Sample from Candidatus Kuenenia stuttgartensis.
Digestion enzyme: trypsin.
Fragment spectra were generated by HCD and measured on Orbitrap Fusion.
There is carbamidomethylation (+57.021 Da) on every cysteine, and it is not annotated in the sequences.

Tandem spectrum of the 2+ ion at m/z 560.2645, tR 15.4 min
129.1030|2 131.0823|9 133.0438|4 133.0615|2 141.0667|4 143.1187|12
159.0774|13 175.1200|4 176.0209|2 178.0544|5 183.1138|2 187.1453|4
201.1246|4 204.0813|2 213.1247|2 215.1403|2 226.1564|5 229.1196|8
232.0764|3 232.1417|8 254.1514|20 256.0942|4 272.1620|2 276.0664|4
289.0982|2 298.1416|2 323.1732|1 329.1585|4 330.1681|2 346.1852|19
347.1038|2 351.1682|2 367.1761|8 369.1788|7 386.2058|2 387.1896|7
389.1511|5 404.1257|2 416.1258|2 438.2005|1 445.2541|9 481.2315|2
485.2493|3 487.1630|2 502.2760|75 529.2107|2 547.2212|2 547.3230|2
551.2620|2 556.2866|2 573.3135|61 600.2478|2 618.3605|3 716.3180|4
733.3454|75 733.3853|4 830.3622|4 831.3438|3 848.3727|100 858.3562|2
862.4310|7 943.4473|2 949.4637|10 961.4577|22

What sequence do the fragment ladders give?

Precursor neutral mass is 1118.514 Da (m/z 560.2645, charge state 2+).

y series | from C-terminus | start H2O + H+ (19.018):
y1 175.1200: +156.1022 = R
y2 232.1417: +57.0217 = G
y3 346.1852: +114.0435 = N
y4 445.2541: +99.0689 = V
y5 502.2760: +57.0219 = G
y6 573.3135: +71.0375 = A
y7 733.3454: +160.0319 = C(+57.02)
y8 848.3727: +115.0273 = D
y9 961.4577: +113.0850 = L/I
Delta mass, final y ion to intact peptide (MH+): 158.06 = a gap that may be A + S, or G + T (this step gives no order)

The b series is read from the N-terminus and starts from a proton (1.007):
b2 159.0774: +158.0701 = a gap that may be A + S, or G + T (this step gives no order)
b3 272.1620: +113.0846 = L/I
b4 387.1896: +115.0276 = D
b5 547.2212: +160.0316 = C(+57.02)

Putting the steps together: [gap 158.0701]LDCAGVNGR. This is not a full sequence. L stands for leucine or isoleucine, which have the same mass.

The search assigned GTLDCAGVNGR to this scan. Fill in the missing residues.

GT accounts for the 158.0701 gap (calc. 158.069).
Calculated mass 1118.514 Da; observed 1118.514 Da.

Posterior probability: 99%
Peak labels:
ion	m/z
a2	131.08
C(cam) immonium	133.04
b2-H2O	141.07
b2	159.08
y1	175.12
internal-TL-CO	187.15
internal-LD-CO	201.12
internal-CA-CO	204.08
internal-TL	215.14
internal-LD	229.12
internal-CA	232.08
y2	232.14
b3-H2O	254.15
b3	272.16
internal-DC	276.07
internal-CAG	289.10
y3-NH3	329.16
internal-TLD	330.17
y3	346.19
internal-DCA	347.10
y7 2+	367.18
b4-H2O	369.18
b4	387.19
internal-LDC	389.15
internal-DCAG	404.13
y4	445.25
y9 2+	481.23
y5-NH3	485.25
y5	502.28
b5-H2O	529.21
b5	547.22
precursor-H2O 2+	551.26
y6-NH3	556.29
y6	573.31
b6-H2O	600.25
y7-NH3	716.32
y7	733.35
y8-H2O	830.36
y8-NH3	831.34
y8	848.37
y9-H2O	943.45
y9	961.46